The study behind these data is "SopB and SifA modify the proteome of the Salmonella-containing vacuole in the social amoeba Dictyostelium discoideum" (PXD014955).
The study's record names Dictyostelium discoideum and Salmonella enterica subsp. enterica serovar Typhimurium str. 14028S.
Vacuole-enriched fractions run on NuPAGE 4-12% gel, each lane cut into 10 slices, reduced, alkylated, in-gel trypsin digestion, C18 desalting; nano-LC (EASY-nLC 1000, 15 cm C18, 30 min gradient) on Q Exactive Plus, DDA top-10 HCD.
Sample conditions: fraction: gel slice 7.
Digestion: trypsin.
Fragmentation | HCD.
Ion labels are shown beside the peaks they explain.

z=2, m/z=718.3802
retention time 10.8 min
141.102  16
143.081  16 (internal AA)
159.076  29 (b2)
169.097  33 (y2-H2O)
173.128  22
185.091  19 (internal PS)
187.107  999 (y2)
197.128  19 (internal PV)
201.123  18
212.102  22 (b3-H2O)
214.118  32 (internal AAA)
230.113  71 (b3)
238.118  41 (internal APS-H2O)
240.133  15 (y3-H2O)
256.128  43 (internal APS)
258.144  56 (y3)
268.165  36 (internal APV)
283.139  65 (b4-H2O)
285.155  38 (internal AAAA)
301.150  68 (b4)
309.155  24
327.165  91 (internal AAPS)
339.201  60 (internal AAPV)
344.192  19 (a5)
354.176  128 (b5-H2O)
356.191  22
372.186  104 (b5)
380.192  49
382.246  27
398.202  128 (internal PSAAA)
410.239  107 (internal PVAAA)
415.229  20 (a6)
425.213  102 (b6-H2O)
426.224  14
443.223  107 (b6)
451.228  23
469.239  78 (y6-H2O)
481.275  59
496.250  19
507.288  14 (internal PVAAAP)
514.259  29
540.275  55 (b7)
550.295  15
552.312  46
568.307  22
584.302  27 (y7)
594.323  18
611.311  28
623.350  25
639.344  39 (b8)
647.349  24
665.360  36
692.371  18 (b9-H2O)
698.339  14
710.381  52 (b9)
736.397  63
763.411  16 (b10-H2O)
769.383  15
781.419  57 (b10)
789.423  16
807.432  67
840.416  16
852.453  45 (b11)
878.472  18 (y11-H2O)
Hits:
- SAAAAAPVAAAPSAAAPA (prob. 99%)
Molecular formula: C62H102N18O21; Calculated monoisotopic mass: 1434.7467 Da; Bonds covered: 12 of 17; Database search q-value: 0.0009; Protein's organism: Dictyostelium discoideum; Peptide ends: one end was not made by the enzyme; Residues whose order the peaks leave open: S1-A2, P12-A15, P17-A18